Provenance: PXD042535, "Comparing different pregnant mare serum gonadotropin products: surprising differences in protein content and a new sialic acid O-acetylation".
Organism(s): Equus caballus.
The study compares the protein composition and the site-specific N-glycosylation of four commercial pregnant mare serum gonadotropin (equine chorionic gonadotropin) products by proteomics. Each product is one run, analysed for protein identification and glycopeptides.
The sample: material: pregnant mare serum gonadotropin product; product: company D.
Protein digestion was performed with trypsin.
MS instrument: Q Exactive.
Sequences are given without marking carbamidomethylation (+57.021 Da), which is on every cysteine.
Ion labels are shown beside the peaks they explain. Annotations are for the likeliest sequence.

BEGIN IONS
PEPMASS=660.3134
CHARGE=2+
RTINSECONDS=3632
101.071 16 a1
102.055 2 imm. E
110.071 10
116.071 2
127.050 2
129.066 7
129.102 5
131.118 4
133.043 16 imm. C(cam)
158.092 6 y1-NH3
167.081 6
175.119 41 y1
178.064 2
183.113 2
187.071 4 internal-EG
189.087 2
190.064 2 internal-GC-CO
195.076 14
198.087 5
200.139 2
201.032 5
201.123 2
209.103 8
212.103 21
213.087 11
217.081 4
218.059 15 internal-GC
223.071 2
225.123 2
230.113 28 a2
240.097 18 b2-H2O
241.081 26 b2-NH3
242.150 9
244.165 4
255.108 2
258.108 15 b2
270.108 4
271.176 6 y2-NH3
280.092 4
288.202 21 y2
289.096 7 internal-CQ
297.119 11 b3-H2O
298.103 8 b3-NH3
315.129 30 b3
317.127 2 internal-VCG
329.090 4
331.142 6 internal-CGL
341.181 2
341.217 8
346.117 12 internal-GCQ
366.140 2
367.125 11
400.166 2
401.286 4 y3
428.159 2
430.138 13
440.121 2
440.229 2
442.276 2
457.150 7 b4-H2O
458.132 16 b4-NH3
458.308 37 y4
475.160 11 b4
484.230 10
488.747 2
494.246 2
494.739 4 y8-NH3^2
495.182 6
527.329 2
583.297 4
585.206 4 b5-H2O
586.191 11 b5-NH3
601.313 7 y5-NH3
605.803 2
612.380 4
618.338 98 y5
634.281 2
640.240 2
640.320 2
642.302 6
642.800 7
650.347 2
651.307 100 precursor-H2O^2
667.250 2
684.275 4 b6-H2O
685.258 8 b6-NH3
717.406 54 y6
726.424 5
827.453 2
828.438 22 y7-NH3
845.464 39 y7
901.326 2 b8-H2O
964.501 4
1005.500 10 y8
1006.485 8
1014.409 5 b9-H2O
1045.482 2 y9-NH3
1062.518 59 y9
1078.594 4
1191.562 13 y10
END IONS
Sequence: QEGCQVCGLLR (almost certain, 99%)
Elemental formula: C52H90N18O18S2 | Calculated monoisotopic mass: 1318.6122 Da | Precursor error: +0.0 ppm | Intensity explained: 76% | Source protein: TNF receptor superfamily member 1B (TNFRSF1B, F6PQ32) | Protein's organism: Equus caballus